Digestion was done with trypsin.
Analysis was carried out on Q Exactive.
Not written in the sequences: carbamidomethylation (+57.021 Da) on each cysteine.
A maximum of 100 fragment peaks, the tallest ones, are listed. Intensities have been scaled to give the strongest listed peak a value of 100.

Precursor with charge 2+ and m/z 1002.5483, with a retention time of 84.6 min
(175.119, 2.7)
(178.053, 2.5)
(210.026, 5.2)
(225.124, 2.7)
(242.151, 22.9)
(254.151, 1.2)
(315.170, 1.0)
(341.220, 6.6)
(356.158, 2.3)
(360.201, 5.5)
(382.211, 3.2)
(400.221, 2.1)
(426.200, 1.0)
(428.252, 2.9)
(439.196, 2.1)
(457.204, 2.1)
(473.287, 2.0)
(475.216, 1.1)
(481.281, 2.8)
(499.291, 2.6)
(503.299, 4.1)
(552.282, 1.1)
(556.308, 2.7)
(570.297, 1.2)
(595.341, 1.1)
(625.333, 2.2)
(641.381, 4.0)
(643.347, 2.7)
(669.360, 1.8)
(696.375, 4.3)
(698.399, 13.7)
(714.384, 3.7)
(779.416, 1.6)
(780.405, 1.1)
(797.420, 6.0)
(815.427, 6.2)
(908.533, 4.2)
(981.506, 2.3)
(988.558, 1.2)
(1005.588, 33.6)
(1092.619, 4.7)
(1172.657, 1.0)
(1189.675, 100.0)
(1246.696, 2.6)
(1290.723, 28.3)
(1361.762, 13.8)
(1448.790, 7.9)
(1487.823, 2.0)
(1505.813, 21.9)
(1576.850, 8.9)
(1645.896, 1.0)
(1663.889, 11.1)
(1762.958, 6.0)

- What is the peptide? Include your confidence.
  LQVSAGSATPSPPIGPALGQR
ID confidence: 99%

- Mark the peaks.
    175.119 y1
  225.124 b2-NH3
  242.151 b2
  315.170 int QVS
  341.220 b3
  360.201 y3
  428.252 b4
  473.287 y4
  481.281 b5-H2O
  499.291 b5
  503.299 y10²⁺
  556.308 b6
  595.341 y12²⁺
  625.333 b7-H2O
  641.381 y6
  643.347 b7
  696.375 b8-H2O
  698.399 y7
  714.384 b8
  797.420 b9-H2O
  815.427 b9
  908.533 y9
  981.506 b11-H2O
  988.558 y10-NH3
  1005.588 y10
  1092.619 y11
  1172.657 y12-NH3
  1189.675 y12
  1290.723 y13
  1361.762 y14
  1448.790 y15
  1505.813 y16
  1576.850 y17
  1663.889 y18
  1762.958 y19

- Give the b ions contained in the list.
  b2, b3, b4, b5, b6, b7, b8 and b9.

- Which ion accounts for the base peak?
  mz=1189.675; ion=y12; description=the last 12 residues (PSPPIGPALGQR), charge 1+

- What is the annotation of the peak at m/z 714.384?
  m/z 714.384 is identified as b8, representing the first 8 residues (LQVSAGSA), charge 1+.